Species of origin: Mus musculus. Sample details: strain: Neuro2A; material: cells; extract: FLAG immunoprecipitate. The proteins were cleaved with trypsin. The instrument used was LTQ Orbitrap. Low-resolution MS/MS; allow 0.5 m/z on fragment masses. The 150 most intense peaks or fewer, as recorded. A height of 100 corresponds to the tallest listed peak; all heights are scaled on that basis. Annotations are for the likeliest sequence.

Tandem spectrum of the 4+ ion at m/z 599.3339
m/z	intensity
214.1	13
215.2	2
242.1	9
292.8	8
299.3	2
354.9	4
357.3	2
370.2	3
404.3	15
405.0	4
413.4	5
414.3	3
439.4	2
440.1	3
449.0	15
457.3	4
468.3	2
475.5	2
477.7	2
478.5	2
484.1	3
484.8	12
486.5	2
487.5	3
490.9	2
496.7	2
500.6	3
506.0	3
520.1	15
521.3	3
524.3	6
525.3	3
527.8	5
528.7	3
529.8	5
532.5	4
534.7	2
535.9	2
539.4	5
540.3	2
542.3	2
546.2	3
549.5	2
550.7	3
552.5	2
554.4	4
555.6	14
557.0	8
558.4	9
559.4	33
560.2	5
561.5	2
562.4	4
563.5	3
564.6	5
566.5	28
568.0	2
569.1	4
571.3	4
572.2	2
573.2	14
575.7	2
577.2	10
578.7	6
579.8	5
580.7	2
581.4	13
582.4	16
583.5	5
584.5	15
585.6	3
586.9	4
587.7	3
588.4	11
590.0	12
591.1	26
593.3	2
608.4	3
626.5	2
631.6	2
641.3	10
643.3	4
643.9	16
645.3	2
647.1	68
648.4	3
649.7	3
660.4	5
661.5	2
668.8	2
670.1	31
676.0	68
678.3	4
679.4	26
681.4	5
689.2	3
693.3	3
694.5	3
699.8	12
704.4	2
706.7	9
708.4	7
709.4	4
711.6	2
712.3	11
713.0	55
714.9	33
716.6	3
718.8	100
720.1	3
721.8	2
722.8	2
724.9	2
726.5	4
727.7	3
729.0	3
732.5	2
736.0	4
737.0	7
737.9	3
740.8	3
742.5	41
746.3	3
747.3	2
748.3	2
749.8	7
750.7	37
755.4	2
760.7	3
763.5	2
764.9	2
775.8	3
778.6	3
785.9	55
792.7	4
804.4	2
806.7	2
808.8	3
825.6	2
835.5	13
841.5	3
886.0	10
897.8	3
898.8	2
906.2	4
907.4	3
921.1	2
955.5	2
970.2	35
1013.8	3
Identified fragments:
| m/z | ion |
|---|---|
| 584.5 | y5 |
| 292.8 | y5^2 |
| 558.4 | y11^2 |
| 785.9 | y17^2 |
| 835.5 | y18^2 +V |
| 886.0 | y19^2 +T |
| 647.1 | y21^3 +PA |
| 676.0 | y22^3 +S |
| 718.8 | y24^3 +GA |
| 742.5 | y25^3 +A |
| 242.1 | b2 +[Carbamidomethyl]-LA |
| 370.2 | b4 +GA |
| 457.3 | b5 +S |
| 554.4 | b6 +P |
| 555.6 | b13^2 |
| 712.3 | b17^2 |
| 214.1 | a2 |
| 449.0 | b10^2 or y8-H2O^2 |
| 585.6 | y5 isotope |
Proposed peptide: [Carbamidomethyl]-LAGASPATVAAAAAVGSGSKDPLARK
Reliability: 0.55